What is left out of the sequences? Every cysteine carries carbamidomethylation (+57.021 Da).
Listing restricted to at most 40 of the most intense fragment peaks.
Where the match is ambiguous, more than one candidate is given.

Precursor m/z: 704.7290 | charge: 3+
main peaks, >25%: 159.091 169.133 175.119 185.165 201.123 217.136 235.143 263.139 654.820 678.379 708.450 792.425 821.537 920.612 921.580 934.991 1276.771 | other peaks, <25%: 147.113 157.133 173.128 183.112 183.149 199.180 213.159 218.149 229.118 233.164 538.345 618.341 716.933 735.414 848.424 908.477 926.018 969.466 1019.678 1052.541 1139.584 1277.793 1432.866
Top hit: VYSTTQGVEQVVLGLHIIR [0.99]
Calculated monoisotopic mass: 2111.1739 Da; Precursor error: -4.1 ppm; Explained intensity: 51%; Bonds covered: 9 of 18; Protein match: U6 snRNA-associated Sm-like protein LSm8 (100120678, A0A7M7G5N2); Location: 45-63; Order not fixed by the main ion series: V1-Y2, S3-Q6, G7-V8, E9-Q10, G14-L15, H16-I18
Assignments: 235.143 [a2]; 708.450 [y6]; 821.537 [y7]; 920.612 [y8]; 175.119 [y1]; 185.165 [internal VL-CO]; 201.123 [internal VE-CO]; 1276.771 [y11]; 263.139 [b2]; 213.159 [internal VL]; 538.345 [y4]; 1019.678 [y9]; 1432.866 [y13]; 716.933 [y13^2]; 229.118 [internal VE]

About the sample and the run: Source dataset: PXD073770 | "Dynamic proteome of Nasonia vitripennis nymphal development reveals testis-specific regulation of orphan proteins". The sample was obtained from Nasonia vitripennis. Protein cleavage by trypsin. The data come from Q Exactive HF.